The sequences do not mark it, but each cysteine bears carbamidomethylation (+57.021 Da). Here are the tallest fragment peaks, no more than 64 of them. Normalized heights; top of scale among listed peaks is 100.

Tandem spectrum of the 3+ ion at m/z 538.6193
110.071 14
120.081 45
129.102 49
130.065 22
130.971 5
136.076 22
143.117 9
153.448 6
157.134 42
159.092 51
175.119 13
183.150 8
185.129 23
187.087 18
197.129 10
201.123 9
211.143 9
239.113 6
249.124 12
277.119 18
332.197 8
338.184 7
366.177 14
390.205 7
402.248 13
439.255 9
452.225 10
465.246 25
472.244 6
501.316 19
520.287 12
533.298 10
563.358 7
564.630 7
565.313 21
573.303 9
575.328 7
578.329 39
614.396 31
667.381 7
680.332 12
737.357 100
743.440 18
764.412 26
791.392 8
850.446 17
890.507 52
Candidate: HEVVIWLGDLNYR (0.99)
Formula: C75H112N20O20 | Mass error: -0.1 ppm | Backbone bonds with an ion: 10 of 12 | Protein match: Inositol polyphosphate 5-phosphatase OCRL (OCRL, Q01968) | Observed mass: 1612.836 Da | Stretches of unproven order: H1-V3
Peak labels:
ion	m/z
Imm-H	110.071
Imm-Y	136.076
Imm-W	159.092
y1	175.119
a2	239.113
y2	338.184
b3	366.177
b7 2+	439.255
y3	452.225
b4	465.246
y4	565.313
b5	578.329
y5	680.332
y6	737.357
b6	764.412
y7	850.446

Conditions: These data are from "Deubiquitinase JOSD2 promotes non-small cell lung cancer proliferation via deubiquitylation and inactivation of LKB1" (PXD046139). Sampled organism(s): Homo sapiens. Recorded for this sample: material: cell lysate affinity pull-down. Protease for the digest: trypsin. Recorded with HCD fragmentation (instrument: Q Exactive Plus).